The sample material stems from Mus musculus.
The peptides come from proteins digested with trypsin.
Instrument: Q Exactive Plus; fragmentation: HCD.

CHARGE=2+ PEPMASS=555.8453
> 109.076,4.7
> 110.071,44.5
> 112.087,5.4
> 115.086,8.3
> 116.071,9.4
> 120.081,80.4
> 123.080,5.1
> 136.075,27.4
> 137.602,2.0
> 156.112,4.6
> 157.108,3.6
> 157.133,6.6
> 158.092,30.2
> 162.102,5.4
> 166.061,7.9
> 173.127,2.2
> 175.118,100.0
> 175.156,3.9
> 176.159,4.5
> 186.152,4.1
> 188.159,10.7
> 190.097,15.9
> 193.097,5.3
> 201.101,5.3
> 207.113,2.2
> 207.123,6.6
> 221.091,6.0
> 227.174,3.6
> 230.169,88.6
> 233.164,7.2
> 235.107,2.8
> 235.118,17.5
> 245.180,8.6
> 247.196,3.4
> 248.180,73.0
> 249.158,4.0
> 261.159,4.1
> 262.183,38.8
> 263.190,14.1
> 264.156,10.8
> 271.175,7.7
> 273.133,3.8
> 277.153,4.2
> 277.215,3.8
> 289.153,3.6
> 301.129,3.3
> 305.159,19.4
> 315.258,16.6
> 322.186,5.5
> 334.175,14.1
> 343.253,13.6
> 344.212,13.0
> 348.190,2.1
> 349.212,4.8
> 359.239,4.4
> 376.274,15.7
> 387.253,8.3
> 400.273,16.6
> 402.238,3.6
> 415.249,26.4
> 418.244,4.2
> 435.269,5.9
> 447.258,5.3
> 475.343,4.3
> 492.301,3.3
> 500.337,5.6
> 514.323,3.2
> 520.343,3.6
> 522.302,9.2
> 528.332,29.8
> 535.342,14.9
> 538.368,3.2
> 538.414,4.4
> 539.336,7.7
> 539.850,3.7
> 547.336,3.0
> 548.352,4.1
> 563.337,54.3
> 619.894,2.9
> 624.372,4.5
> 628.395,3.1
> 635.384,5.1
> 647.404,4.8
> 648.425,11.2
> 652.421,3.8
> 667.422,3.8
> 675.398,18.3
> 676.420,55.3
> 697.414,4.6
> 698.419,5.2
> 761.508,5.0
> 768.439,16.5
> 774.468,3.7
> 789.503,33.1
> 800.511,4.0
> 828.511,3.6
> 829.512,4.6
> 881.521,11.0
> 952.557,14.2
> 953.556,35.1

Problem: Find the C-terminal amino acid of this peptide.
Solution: Arginine, symbol R.

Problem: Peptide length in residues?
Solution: 7 residues in total.

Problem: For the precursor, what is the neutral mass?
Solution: In daltons, 1109.676, from (m/z − 1.00728) × 2.

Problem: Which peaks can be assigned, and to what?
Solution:
* 112.087 = R-17 immonium
* 120.081 = F immonium
* 136.075 = Y immonium
* 157.108 = y1-18
* 158.092 = y1-17
* 175.118 = y1
* 230.169 = tag ion
* 305.159 = y2-17
* 315.258 = a1
* 322.186 = y2
* 334.175 = int(GYL)
* 343.253 = b1
* 400.273 = b2
* 418.244 = y3-17
* 435.269 = y3
* 447.258 = int(GYLL)
* 535.342 = a3
* 547.336 = prec-17^2
* 548.352 = y4
* 563.337 = b3
* 648.425 = a4
* 676.420 = b4
* 761.508 = a5
* 768.439 = y6
* 789.503 = b5

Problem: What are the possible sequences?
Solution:
* [TMT6plex]-LGYLLFR, probability 99%

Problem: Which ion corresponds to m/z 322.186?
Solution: m/z 322.186 represents y2, namely the last 2 residues (FR), charge 1+.

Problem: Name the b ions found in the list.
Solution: b1, b2, b3, b4 and b5.

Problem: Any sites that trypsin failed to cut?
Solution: Missed sites: 0.